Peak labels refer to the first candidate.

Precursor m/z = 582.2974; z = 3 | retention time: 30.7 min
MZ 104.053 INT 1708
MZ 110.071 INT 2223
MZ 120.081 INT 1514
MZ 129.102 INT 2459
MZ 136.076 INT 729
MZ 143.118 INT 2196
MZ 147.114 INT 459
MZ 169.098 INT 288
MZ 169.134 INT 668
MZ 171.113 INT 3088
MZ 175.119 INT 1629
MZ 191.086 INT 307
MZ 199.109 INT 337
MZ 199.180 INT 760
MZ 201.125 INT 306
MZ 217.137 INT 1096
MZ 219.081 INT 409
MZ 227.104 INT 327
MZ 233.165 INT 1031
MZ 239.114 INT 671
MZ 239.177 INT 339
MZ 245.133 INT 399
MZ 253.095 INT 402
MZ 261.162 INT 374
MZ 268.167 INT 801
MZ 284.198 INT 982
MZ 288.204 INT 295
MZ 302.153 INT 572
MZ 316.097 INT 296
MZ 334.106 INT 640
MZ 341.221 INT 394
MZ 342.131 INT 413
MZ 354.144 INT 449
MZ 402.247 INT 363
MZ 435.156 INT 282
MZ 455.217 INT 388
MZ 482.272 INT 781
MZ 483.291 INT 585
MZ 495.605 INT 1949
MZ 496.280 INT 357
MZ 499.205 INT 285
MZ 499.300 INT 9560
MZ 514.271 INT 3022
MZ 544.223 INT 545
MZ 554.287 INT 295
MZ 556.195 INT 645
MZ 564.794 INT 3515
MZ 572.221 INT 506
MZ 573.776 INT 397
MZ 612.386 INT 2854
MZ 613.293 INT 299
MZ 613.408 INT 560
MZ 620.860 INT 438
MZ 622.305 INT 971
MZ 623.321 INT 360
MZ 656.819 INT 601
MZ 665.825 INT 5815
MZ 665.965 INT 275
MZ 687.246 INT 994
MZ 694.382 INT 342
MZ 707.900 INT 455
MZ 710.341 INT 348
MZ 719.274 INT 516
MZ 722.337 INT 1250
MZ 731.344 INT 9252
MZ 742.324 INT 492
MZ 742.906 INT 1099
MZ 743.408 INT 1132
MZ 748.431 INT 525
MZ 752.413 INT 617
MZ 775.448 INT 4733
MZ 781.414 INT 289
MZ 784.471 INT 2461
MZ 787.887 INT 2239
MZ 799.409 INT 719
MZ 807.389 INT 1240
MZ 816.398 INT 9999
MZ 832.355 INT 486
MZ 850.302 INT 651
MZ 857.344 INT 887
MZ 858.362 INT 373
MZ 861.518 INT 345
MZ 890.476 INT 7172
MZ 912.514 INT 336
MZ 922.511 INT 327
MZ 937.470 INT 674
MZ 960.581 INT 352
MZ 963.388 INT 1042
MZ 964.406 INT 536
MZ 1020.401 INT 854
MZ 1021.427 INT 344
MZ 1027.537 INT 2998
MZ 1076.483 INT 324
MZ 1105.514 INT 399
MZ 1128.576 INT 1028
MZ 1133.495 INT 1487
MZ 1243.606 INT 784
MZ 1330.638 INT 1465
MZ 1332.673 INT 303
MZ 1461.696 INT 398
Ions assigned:
y1 +R: 175.119
y2 +I: 288.204
y3 +N: 402.247
y4 +P: 499.300
y5 +L: 612.386
y6 +Y: 775.448
y7 +D: 890.476
y8 +H: 1027.537
y8 2+: 514.271
y9 +T: 1128.576
y9 2+: 564.794
y10 +D: 1243.606
y10 2+: 622.305
y11 +S: 1330.638
y11 2+: 665.825
y12 2+ +M: 731.344
y13 2+ +I: 787.887
y14 2+ +G: 816.398
b2 +IG: 171.113
b3 +I: 284.198
b10: 1133.495
y4-NH3: 482.272
y11-H2O 2+: 656.819
y12-H2O 2+: 722.337
y14-H2O 2+: 807.389
a2: 143.118
int(MS-CO): 191.086
int(IM-CO): 217.137
int(MS): 219.081
int(TH): 239.114
int(IM): 245.133
int(HD): 253.095
int(GIM): 302.153
int(MSD-H2O): 316.097
int(MSD): 334.106
int(DTH): 354.144
int(MSDT): 435.156
immonium M: 104.053
immonium H: 110.071
immonium Y: 136.076
Putative peptide: IGIMSDTHDYLPNIR
ID confidence: 99%
Other possibilities: -
Modifications: none
Calculated monoisotopic mass: 1743.8614 Da
Precursor error: +5.1 ppm
Share of listed intensity explained: 71%
Organism: Methanococcus maripaludis
Measured neutral mass: 1743.870 Da
Residues the ladder does not order: none

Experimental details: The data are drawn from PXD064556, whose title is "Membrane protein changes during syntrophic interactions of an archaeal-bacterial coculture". Organisms in this study: Nitratidesulfovibrio vulgaris str. Hildenborough and Methanococcus maripaludis S2. The peptides come from proteins digested with trypsin. Fragmentation by HCD; spectra measured on Orbitrap Exploris 480.